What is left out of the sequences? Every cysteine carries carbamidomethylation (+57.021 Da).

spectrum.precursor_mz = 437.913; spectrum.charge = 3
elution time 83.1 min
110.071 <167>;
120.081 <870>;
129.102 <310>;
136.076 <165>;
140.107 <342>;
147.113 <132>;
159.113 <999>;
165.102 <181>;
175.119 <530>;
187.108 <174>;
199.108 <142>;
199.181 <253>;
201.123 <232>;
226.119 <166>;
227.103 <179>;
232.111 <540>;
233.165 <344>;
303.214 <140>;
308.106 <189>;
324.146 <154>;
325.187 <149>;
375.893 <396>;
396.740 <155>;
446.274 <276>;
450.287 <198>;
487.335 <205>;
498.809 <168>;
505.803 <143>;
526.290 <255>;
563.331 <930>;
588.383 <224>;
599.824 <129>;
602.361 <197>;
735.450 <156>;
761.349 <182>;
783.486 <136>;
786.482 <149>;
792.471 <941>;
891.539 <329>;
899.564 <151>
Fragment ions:
  175.12 y1 +R
  303.21 y2 +K
  487.34 y3 +K(+56.03)
  588.38 y4 +T
  735.45 y5 +F
  792.47 y6 +G
  396.74 y6^2
  891.54 y7 +V
  446.27 y7^2
  526.29 y8^2 +C
  599.82 y9^2 +F
  233.17 a2
  120.08 immonium F
Best candidate: LFCVGFTK(+56.03)KR [0.85]
Theoretical neutral mass: 1310.7169 Da
Bond coverage: 9 of 9
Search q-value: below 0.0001
Species: Homo sapiens
Neutral mass: 1310.717 Da
Residues the ladder does not order: none

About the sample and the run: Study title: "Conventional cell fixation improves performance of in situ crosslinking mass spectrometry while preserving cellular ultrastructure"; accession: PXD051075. Species listed for the study: Escherichia coli and Homo sapiens. Conditions of this sample: strain: A549; material: cells; treatment: 4% formaldehyde fixation; dose: 1 mM labeling reagent; time: 30 min labeling; medium: Ham's F-12K with 10% FBS. For digestion, trypsin was used. The fragmentation method was HCD, and the measurements were made on Orbitrap Eclipse.